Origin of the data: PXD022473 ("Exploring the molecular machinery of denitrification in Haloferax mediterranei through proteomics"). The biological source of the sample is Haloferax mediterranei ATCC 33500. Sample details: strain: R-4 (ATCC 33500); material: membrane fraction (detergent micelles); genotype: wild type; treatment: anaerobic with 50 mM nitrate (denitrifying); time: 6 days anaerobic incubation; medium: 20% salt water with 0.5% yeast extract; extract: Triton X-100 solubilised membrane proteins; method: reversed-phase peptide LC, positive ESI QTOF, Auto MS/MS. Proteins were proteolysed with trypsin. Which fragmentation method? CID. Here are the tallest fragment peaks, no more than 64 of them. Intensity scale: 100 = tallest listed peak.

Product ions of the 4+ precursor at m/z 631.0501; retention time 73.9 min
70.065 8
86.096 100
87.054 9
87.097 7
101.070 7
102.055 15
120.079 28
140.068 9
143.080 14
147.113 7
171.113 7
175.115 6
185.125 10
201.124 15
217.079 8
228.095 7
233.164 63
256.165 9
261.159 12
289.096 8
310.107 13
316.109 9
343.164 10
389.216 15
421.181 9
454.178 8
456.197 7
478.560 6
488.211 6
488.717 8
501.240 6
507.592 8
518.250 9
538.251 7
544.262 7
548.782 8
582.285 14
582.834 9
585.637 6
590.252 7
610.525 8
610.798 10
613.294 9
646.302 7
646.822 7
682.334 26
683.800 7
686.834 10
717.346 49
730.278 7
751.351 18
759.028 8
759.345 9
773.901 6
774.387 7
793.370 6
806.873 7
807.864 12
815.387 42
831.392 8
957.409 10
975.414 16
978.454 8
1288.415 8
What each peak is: 86.10: imm(L/I) | 717.35: y14^2 | 975.41: b9 | 201.12: a2 | 102.06: a1 | 582.29: int PNDIAA | 957.41: b9-18 | 610.80: y11^2 | 256.17: int IAA | 87.05: imm(N) | 421.18: int PHAD | 831.39: y16^2 | 70.07: imm(P) | 978.45: y9 | 488.72: b9^2 M+1 | 646.30: y12^2 | 147.11: y1 | 488.21: b9^2 | 773.90: y15^2 | 478.56: y14^3
Top candidate: EVPHADPNDIAAALEAEDKAEGMK (90%)
Modified residues: none | Calculated monoisotopic mass: 2520.1802 Da | Precursor mass error: -3.5 ppm | Matched intensity: 39% | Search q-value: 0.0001 | Organism: Haloferax mediterranei | Measured neutral mass: 2520.171 Da